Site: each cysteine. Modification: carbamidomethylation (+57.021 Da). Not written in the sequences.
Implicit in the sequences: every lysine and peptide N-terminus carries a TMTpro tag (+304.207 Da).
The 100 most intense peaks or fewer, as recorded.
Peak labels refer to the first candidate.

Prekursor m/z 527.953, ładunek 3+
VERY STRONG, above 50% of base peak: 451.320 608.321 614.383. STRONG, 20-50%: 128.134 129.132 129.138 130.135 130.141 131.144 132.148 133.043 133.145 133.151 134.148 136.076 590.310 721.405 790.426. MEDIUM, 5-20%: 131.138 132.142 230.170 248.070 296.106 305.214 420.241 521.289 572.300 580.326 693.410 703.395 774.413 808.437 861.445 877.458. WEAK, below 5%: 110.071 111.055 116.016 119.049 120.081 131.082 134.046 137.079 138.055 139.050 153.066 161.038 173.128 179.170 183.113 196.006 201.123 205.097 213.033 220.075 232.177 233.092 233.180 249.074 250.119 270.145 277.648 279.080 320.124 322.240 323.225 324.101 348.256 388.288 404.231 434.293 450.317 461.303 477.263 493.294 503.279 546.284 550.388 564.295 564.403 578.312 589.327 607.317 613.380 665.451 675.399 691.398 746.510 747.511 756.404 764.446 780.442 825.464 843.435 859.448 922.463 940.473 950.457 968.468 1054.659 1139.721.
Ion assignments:
128.13  tag reporter
129.13  tag reporter
129.14  tag reporter
130.14  tag reporter
130.14  tag reporter
131.14  tag reporter
131.14  tag reporter
132.14  tag reporter
132.15  tag reporter
133.04  immonium C(cam)
133.15  tag reporter
133.15  tag reporter
134.05  immonium C(cam) iso1
134.15  tag reporter
136.08  immonium Y
137.08  immonium Y iso1
173.13  internal SI-CO
183.11  internal SI-H2O
201.12  internal SI
220.08  internal SC-CO
248.07  internal SC
249.07  internal SC iso1
296.11  internal CY-CO
305.21  intact tag
324.10  internal CY
420.24  b1
434.29  y1-NH3
451.32  y1
493.29  a2
503.28  b2-H2O
521.29  b2
580.33  a3
590.31  b3-H2O
608.32  b3
614.38  y2
693.41  a4
703.40  b4-H2O
721.41  b4
756.40  y3-H2O
774.41  y3
780.44  a5
790.43  b5-H2O
808.44  b5
843.44  y4-H2O
861.45  y4
940.47  a6
950.46  b6-H2O
968.47  b6
Candidate sequences:
* DTSISCYK: 99%
Modified residues: only the fixed ones
Elemental formula: C56[13C]14H114N12[15N]4O22S
Cleavages seen: 7 of 7
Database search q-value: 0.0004
Observed mass: 1580.837 Da

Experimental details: Sample from Rattus norvegicus. Conditions of this sample: material: hippocampus; time: aged (70 weeks old at start); tmt mix: ethanol gavage and water gavage rats; fraction: 2. Enzymatic digestion was performed using trypsin. The spectra were recorded on Q Exactive HF.